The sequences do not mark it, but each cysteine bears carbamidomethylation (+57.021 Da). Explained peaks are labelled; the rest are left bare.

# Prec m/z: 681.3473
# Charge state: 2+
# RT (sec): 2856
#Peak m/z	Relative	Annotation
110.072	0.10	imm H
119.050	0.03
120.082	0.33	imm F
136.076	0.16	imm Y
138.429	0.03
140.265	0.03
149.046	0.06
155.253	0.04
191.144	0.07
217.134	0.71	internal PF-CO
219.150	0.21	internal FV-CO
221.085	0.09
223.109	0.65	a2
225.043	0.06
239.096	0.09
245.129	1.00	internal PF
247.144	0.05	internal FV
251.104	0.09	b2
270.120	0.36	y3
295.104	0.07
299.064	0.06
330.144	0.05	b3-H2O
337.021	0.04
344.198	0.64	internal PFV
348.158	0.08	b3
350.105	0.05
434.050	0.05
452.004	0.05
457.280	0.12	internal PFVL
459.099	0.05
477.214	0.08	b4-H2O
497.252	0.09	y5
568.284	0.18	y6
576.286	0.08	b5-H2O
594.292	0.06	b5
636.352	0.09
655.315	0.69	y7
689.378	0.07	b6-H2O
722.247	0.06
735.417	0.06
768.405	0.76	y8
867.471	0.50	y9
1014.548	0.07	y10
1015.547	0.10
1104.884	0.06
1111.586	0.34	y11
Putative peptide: SYPFVLSANLHGG
Probability: 99%
Monoisotopic mass: 1360.6776 Da | Mass error: +1.8 ppm | Protein match: Carboxypeptidase D (CPD, O75976)

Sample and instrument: In terms of species, the sample is from Homo sapiens. The experiment used HCD for fragmentation.